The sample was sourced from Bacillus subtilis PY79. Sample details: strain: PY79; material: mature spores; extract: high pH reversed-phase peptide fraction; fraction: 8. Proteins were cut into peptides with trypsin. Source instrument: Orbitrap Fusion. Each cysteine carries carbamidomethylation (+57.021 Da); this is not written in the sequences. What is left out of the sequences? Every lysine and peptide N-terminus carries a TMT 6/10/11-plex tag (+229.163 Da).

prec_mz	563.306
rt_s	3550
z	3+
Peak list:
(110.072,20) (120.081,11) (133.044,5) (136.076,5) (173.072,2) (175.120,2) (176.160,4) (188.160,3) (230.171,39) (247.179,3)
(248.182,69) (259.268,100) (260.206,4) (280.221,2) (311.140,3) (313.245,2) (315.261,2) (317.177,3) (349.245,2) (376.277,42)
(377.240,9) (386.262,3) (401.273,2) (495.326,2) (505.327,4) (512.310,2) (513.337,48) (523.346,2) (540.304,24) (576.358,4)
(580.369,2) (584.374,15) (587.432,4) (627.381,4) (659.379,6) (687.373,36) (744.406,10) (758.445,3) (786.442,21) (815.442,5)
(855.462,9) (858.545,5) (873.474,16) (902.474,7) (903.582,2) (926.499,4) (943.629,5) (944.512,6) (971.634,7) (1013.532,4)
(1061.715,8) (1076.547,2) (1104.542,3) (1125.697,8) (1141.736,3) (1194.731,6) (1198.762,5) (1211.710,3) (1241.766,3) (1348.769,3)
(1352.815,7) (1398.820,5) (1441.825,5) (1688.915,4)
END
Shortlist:
- FYFVSACAHK - confident, 99%
Modified residues: only the fixed ones | Elemental formula: C74[13C]8H120N16[15N]2O18S | Calculated mass: 1686.8958 Da | Bonds covered: 9 of 9 | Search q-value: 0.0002 | Source protein: 4-deoxy-L-threo-5-hexosulose-uronate ketol-isomerase (kduI, P50843) | Position in protein: 123-132 | Taxon: Bacillus subtilis | Order not fixed by the main ion series: none
Fragment assignments: Imm-H (110.072); Imm-F (120.081); Imm-C(cam) (133.044); Imm-Y (136.076); whole tag (230.171); internal YF (311.140); a1 (349.245); y1 (376.277); b1 (377.240); y2-H2O (495.326); a2 (512.310); y2 (513.337); b2 (540.304); y3 (584.374); a3 (659.379); b3 (687.373); y4 (744.406); a4 (758.445); b4 (786.442); y5 (815.442); b5-H2O (855.462); b5 (873.474); y6 (902.474); b6-H2O (926.499); b6 (944.512); a7 (1076.547); b7 (1104.542)